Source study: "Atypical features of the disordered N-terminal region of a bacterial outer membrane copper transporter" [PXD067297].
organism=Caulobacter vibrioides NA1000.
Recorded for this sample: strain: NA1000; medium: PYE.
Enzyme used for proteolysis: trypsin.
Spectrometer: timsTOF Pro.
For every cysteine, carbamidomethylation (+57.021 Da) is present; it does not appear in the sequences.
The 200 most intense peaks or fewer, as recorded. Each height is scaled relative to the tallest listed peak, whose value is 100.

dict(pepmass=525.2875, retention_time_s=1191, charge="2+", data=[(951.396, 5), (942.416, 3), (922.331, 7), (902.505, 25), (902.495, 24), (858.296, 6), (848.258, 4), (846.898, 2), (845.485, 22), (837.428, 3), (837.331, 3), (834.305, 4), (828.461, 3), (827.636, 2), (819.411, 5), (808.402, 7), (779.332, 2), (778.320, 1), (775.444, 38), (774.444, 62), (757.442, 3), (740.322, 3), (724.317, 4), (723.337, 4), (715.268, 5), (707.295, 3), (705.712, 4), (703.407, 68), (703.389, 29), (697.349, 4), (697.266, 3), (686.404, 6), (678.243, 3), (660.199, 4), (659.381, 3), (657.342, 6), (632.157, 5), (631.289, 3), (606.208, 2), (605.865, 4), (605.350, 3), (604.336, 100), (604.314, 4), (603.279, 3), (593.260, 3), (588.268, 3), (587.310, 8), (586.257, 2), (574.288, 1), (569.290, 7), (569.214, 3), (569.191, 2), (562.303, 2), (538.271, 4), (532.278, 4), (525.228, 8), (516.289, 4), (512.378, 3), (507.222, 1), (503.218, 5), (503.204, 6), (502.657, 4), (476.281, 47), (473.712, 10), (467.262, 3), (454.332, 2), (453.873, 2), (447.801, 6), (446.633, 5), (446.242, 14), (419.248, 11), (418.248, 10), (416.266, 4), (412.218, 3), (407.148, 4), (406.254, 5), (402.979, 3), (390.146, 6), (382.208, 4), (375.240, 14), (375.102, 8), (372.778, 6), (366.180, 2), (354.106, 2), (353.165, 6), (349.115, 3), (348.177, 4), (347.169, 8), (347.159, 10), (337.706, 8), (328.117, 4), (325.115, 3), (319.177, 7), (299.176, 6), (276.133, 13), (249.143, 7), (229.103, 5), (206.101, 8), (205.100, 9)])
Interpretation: FGAAVQTTVR
Est. probability: 0.99
Elemental formula: C46H76N14O14
Error: -5.8 ppm
Intensity explained: 53%
Bond coverage: 7 of 9
Protein's organism: Caulobacter vibrioides
Residues the ladder does not order: T8-R10
Labelled peaks: 604.34 -> y5, 703.41 -> y6, 774.44 -> y7, 476.28 -> y4, 775.44 -> y7 M+1, 902.51 -> y9, 845.49 -> y8, 375.24 -> y3, 446.24 -> b5, 276.13 -> b3, 205.10 -> b2, 587.31 -> y5-NH3, 347.17 -> b4, 319.18 -> a4, 657.34 -> b7-H2O, 516.29 -> precursor-H2O++, 828.46 -> y8-NH3, 574.29 -> b6